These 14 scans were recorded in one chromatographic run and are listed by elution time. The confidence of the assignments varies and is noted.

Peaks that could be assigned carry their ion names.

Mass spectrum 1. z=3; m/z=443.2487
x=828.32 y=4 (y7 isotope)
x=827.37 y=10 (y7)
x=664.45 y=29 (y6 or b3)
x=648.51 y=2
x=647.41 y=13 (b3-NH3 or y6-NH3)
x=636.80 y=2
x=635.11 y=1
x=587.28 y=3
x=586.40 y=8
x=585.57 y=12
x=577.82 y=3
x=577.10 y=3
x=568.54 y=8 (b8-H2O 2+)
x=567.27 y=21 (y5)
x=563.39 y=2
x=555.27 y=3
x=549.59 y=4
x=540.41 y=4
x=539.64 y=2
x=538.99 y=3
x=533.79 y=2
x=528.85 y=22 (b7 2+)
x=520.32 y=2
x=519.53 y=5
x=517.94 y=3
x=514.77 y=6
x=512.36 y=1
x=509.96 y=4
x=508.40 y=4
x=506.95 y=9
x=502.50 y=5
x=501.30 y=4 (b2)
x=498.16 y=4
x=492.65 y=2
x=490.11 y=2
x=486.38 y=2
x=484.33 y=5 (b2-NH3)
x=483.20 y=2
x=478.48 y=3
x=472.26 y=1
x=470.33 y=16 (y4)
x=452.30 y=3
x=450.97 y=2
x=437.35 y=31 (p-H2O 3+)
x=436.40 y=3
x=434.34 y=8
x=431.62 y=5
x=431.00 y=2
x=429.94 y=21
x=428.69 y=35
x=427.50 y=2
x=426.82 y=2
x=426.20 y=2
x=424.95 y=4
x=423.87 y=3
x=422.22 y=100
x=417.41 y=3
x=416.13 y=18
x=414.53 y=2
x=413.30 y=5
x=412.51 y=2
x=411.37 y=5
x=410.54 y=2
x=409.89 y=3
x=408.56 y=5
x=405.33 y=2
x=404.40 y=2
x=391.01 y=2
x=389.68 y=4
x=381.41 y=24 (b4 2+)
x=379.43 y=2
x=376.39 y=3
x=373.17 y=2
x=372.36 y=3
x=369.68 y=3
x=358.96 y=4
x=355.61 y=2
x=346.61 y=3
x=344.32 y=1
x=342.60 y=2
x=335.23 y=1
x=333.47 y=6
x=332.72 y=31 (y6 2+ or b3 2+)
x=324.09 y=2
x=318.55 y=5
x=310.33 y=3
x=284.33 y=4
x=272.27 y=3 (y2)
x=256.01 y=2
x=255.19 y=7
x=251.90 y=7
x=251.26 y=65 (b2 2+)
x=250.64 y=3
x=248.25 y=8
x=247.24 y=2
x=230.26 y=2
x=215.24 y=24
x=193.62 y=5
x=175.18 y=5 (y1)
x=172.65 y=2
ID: [+229.1629]-RDYPPPTPR
How sure: 99%

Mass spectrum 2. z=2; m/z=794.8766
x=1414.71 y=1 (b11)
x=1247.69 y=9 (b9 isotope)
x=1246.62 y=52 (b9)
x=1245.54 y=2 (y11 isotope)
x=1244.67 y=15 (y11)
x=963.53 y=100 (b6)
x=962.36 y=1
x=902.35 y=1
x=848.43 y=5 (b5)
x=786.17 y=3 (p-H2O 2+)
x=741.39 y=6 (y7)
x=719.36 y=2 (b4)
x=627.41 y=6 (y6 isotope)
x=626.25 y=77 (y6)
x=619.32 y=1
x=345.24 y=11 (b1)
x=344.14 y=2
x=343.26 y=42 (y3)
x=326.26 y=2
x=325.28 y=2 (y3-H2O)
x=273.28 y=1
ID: [+229.1629]-DPNYEDPADPAR
How sure: 99%

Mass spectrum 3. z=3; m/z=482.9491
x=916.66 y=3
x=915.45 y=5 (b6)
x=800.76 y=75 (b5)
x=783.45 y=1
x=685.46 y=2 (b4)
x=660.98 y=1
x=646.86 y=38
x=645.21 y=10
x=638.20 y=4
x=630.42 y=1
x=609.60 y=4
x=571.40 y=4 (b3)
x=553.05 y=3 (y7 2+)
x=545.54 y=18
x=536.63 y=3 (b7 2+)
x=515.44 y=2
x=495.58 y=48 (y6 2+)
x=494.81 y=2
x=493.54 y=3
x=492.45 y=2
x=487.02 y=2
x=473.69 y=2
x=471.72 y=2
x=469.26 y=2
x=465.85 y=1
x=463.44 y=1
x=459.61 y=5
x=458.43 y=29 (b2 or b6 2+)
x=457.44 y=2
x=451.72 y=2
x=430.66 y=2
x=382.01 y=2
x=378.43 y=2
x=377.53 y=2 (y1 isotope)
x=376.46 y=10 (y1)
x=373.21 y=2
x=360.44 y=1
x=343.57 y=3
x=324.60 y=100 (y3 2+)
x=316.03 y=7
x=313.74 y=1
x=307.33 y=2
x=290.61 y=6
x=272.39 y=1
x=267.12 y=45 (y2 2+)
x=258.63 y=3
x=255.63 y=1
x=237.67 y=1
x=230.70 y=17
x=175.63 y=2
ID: [+229.1629]-LDINDDRK[+229.1629]
How sure: 99%

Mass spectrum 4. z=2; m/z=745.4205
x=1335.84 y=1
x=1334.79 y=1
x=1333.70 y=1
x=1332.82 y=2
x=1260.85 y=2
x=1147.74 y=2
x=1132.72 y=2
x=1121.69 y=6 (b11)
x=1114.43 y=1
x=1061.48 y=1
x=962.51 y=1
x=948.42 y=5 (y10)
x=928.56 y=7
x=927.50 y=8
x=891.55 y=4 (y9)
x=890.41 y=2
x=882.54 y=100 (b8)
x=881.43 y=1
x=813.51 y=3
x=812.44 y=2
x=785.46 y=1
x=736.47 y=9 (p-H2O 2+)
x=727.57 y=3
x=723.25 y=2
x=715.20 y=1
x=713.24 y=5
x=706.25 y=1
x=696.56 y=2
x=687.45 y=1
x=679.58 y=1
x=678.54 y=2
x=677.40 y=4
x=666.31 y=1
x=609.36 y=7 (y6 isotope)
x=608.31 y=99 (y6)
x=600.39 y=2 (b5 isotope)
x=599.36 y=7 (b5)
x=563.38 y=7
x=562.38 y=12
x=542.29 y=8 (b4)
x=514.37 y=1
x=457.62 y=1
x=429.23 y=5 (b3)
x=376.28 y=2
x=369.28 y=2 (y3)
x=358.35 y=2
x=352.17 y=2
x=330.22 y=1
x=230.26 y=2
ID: [+229.1629]-GAALGPADPAAPPR
How sure: 99%

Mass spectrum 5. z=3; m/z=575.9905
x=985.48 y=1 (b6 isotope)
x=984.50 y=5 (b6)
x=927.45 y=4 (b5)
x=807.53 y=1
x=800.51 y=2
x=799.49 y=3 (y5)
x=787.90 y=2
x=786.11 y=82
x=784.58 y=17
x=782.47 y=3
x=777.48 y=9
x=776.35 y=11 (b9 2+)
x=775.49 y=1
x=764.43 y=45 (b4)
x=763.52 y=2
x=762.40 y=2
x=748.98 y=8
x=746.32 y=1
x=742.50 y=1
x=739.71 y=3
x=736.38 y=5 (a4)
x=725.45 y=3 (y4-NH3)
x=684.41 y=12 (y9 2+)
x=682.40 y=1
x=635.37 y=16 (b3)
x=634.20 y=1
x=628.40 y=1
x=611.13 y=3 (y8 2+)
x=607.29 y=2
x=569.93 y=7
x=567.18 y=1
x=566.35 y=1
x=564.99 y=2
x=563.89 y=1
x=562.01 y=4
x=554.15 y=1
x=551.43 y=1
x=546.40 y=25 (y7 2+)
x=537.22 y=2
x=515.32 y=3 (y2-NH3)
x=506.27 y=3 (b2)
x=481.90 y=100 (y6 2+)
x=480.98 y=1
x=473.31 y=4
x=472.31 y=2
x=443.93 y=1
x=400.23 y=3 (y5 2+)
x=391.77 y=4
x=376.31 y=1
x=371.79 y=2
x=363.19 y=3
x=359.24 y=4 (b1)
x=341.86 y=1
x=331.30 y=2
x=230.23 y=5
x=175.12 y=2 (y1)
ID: [+229.1629]-EFEEYGPIK[+229.1629]R
How sure: 99%

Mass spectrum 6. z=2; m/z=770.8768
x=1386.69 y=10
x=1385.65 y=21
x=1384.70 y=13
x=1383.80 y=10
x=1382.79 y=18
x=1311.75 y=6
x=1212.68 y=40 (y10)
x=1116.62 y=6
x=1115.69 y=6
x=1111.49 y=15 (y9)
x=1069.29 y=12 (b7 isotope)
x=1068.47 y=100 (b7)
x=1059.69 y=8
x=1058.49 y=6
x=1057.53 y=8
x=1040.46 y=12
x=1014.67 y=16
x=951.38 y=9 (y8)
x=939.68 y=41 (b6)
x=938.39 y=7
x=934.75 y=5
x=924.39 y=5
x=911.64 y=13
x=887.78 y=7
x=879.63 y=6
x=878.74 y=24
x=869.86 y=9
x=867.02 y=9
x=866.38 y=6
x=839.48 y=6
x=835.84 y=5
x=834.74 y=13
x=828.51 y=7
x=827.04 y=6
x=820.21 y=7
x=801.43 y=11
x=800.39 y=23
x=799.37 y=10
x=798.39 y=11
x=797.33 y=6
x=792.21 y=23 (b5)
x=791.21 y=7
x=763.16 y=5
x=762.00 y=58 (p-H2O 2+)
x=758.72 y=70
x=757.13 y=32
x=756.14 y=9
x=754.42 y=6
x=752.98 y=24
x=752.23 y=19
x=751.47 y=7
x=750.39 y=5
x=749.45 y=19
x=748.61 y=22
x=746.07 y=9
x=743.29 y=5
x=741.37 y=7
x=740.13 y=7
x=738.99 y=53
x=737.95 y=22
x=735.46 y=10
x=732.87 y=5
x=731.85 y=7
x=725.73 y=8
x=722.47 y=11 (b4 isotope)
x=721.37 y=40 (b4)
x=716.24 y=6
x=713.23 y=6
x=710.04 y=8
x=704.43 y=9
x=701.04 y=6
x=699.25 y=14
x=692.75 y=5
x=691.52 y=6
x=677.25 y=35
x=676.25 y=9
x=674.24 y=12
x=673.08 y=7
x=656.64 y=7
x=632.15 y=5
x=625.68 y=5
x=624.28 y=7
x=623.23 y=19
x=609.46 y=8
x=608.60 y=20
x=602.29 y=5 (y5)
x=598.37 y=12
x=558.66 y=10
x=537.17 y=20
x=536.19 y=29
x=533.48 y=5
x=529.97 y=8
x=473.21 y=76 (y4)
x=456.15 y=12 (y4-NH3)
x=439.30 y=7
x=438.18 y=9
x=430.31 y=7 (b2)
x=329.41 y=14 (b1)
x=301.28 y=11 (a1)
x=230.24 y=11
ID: [+229.1629]-VTC[+57.0215]MAFEPNSR
How sure: 99%

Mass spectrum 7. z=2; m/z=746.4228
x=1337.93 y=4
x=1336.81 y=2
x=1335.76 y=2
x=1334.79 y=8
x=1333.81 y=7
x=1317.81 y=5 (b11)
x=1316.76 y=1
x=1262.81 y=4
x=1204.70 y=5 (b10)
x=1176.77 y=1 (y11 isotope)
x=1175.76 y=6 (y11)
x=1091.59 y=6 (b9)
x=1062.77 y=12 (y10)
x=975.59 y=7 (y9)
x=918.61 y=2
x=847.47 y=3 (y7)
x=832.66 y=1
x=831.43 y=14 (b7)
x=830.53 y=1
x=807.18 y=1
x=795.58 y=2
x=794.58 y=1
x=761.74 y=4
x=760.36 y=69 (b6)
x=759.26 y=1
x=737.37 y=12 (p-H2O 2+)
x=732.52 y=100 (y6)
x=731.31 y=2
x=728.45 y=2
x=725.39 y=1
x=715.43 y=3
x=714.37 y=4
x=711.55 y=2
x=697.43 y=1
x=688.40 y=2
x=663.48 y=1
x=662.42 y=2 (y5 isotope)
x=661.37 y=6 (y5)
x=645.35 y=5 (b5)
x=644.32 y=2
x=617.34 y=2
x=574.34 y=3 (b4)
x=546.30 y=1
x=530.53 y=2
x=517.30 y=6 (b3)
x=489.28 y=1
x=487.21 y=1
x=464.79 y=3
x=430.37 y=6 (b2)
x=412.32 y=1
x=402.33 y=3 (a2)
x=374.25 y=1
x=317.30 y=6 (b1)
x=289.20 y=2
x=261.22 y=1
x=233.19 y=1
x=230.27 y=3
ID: [+229.1629]-SLSGADAPYILR
How sure: 99%

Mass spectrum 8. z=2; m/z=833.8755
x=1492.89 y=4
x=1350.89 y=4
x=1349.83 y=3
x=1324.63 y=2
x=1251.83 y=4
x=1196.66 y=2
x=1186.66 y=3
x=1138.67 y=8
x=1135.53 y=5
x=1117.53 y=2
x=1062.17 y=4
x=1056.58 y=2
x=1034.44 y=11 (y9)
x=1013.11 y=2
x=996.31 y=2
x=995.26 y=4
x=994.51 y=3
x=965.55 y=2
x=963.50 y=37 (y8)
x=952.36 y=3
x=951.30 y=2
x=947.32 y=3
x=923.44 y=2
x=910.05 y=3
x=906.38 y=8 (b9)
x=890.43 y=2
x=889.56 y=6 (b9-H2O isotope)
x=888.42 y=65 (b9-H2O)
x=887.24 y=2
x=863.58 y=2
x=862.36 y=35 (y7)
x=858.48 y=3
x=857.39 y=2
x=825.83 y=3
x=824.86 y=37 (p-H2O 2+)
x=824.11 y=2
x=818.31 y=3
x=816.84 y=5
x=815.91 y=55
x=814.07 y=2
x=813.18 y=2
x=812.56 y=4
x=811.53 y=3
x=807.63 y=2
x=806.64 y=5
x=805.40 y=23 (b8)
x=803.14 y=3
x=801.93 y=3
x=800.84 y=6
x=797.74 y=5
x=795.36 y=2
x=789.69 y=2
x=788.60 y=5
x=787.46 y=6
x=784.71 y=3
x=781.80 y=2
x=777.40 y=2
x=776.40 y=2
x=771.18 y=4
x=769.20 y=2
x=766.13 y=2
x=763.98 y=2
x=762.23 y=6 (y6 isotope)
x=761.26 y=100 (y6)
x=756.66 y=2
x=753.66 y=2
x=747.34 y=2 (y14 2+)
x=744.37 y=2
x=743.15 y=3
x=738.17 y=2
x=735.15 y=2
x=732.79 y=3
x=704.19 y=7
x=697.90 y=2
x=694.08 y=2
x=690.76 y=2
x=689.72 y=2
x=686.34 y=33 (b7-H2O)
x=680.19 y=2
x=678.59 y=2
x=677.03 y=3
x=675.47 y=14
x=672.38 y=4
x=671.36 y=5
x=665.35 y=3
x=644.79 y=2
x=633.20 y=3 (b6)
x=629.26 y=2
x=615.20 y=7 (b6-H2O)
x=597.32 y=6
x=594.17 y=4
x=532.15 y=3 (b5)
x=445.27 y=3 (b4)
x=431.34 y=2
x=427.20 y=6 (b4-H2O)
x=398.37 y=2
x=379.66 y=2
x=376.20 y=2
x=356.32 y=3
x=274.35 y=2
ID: [+42.0106]-MLSASTATTPC[+57.0215]DDVR
How sure: 99%

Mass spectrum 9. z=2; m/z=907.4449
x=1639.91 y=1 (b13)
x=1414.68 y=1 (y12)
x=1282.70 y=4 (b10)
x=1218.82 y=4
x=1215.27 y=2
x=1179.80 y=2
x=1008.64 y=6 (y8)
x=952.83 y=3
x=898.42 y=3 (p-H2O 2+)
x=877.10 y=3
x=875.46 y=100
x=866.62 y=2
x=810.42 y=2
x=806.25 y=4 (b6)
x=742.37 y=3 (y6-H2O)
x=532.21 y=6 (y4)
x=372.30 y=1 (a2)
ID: [+229.1629]-GIGM[+15.9949]SDFTIDEVER
How sure: 90%

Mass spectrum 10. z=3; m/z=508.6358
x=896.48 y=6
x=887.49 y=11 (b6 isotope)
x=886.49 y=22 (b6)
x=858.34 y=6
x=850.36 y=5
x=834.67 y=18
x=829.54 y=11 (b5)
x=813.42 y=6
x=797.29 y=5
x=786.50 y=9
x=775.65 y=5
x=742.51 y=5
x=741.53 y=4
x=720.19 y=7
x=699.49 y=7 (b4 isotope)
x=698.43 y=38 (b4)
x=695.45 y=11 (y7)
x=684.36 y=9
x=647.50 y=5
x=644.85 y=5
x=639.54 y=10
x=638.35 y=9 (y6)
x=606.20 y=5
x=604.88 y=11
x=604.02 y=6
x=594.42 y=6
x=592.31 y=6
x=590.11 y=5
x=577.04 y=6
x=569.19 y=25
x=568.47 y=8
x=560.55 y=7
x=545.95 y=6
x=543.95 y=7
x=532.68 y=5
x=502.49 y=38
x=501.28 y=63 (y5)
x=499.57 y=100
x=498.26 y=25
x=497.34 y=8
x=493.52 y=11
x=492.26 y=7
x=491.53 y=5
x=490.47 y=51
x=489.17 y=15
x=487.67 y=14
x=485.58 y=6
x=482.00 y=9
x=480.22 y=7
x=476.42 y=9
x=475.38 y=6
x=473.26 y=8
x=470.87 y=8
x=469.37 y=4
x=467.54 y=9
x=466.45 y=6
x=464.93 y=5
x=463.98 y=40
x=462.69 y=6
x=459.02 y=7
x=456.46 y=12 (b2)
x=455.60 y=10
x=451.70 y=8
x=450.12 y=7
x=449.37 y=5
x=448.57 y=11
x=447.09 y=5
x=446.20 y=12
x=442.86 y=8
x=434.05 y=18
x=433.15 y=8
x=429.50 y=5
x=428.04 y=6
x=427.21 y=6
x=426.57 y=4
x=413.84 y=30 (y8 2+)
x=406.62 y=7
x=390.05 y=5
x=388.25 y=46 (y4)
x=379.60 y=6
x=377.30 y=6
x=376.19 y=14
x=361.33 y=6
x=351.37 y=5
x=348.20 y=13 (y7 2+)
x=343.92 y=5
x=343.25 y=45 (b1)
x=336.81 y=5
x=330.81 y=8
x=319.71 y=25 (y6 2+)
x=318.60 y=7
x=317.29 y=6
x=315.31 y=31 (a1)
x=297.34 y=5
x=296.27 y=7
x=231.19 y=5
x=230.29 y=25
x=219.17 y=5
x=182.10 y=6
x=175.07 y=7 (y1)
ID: [+229.1629]-LLIEMGHLAAAR
How sure: 99%

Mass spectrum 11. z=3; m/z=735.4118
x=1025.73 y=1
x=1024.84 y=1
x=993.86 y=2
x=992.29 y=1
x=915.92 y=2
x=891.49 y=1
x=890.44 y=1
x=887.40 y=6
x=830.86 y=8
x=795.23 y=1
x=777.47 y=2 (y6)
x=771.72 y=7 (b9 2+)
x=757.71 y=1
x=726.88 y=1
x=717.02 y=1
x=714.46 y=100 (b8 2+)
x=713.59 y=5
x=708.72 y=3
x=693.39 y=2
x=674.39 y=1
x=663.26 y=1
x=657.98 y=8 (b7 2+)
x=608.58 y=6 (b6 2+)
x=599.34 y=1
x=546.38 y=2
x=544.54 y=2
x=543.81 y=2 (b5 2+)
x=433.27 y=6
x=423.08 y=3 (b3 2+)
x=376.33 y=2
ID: [+229.1629]-QK[+229.1629]ELEEVINPIM[+15.9949]MR
How sure: 45%
Other contenders: [+229.1629]-QK[+229.1629]ELEEVINPIMM[+15.9949]R (40%)
Positional isomers that this scan does not fully resolve.

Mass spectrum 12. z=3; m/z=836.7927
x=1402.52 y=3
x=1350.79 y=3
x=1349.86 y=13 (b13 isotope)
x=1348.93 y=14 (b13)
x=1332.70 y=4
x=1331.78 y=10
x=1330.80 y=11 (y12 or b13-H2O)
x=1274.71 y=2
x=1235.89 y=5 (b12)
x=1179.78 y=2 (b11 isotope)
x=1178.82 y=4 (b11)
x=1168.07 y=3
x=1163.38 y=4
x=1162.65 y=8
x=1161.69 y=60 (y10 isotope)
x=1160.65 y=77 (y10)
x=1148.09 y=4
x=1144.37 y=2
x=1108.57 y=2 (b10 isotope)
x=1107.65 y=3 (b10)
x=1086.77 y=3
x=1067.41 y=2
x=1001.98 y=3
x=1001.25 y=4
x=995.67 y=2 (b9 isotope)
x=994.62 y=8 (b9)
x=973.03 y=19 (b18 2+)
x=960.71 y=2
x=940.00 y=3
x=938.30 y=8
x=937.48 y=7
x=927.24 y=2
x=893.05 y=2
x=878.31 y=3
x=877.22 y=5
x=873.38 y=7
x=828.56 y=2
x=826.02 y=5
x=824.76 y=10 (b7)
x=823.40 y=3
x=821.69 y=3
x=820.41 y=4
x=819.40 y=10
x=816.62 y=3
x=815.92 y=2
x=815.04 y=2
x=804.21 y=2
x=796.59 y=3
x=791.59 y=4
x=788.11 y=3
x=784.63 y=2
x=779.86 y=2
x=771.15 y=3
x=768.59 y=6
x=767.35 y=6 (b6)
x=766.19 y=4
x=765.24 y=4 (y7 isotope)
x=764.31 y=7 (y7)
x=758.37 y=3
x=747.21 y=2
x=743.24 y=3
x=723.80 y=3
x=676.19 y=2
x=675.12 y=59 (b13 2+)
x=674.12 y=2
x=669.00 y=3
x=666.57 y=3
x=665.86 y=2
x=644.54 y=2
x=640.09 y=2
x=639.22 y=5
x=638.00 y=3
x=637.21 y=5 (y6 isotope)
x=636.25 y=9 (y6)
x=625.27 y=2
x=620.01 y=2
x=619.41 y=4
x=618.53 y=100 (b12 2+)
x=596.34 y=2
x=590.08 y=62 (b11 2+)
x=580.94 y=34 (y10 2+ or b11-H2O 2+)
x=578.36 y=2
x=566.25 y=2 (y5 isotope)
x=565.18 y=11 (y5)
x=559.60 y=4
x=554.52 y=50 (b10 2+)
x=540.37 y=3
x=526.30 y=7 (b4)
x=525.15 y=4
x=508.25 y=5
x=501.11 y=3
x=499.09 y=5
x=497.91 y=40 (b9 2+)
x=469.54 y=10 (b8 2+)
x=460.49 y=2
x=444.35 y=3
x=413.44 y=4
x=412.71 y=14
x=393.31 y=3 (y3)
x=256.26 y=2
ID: [+229.1629]-GAPALQGLGLAGLPWLQAGDAM[+15.9949]R
How sure: 99%

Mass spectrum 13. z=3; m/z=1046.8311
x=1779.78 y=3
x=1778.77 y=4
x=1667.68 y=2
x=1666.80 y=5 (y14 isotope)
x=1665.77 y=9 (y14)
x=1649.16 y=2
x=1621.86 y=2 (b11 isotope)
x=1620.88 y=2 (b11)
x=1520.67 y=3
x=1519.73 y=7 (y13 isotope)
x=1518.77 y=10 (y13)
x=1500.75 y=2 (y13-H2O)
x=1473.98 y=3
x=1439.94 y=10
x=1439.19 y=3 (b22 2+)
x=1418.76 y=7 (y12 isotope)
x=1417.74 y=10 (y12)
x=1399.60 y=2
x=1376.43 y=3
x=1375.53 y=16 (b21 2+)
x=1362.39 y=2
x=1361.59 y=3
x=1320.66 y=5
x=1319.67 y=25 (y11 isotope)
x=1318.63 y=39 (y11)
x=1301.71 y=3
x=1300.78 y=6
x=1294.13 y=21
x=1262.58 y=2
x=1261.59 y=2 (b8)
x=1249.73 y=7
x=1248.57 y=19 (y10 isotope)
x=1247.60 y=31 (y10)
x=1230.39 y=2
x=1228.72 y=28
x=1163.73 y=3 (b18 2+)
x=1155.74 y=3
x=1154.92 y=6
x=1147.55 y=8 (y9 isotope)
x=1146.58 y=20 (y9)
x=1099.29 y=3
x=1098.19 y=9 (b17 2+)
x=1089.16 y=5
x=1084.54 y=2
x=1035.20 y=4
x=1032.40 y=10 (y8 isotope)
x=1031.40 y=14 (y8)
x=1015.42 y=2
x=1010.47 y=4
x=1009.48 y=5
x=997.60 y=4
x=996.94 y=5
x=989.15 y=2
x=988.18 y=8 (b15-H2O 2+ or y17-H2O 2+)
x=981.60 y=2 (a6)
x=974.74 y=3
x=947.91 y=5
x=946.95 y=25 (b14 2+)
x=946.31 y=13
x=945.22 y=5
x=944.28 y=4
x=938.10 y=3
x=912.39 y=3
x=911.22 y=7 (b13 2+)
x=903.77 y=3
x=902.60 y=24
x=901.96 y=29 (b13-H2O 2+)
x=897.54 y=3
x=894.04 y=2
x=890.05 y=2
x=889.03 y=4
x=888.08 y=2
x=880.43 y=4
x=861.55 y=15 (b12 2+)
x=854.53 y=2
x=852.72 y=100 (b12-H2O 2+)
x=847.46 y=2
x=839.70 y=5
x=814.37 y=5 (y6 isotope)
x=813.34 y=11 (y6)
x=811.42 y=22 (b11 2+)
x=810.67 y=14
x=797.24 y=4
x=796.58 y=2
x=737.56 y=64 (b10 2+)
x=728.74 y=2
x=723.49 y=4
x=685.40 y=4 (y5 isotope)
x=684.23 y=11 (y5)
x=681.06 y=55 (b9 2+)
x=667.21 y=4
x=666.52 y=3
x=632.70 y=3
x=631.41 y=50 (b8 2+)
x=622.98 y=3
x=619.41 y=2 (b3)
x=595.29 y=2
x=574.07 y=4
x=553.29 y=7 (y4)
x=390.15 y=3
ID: [+229.1629]-LFEFNEHDVLFTVATDSMEMYQSR
How sure: 99%

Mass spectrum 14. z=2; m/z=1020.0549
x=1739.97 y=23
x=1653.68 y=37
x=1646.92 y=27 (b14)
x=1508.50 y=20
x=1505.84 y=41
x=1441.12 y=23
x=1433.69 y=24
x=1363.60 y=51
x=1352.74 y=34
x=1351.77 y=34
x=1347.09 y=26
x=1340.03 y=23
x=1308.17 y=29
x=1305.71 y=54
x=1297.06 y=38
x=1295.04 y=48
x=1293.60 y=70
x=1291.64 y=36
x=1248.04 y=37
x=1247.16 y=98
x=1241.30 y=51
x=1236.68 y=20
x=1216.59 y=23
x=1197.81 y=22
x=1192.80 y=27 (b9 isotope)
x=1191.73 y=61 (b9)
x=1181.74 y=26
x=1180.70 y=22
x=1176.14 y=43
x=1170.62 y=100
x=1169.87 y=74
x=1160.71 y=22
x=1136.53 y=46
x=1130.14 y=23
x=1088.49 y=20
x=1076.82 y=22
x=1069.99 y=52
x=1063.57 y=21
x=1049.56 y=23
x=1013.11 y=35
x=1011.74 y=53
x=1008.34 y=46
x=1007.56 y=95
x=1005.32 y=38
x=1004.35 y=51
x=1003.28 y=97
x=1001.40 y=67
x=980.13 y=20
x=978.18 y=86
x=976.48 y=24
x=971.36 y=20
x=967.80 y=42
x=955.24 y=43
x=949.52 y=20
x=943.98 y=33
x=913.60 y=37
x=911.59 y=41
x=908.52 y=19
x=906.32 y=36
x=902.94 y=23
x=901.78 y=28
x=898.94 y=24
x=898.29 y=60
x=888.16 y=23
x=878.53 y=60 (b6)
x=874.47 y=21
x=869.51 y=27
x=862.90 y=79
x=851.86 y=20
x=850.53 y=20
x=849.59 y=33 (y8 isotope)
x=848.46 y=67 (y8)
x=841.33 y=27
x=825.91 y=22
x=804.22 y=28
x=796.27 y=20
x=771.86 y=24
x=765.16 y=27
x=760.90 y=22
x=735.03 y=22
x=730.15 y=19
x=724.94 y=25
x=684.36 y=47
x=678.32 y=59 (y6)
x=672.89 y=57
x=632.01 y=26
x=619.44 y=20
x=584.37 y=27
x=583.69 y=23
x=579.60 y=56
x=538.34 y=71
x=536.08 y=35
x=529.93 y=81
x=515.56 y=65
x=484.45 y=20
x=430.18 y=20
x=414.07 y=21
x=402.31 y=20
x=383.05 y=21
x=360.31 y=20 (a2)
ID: [+229.1629]-ASFTEILAEIGAVDAFR
How sure: 65%
Other contenders: something unlisted (35%)

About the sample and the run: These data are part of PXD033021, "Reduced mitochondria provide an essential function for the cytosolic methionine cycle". organism=Paratrimastix pyriformis. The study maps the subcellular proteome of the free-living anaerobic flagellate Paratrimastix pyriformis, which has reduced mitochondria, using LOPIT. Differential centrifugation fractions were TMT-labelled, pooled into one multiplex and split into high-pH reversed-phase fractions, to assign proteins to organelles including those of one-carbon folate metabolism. Recorded for this sample: material: cells; tmt channels: differential centrifugation subcellular fractions (LOPIT). The digest was prepared with trypsin. Run on Orbitrap Fusion, fragmented with CID. Fragment tolerance: 0.5 m/z.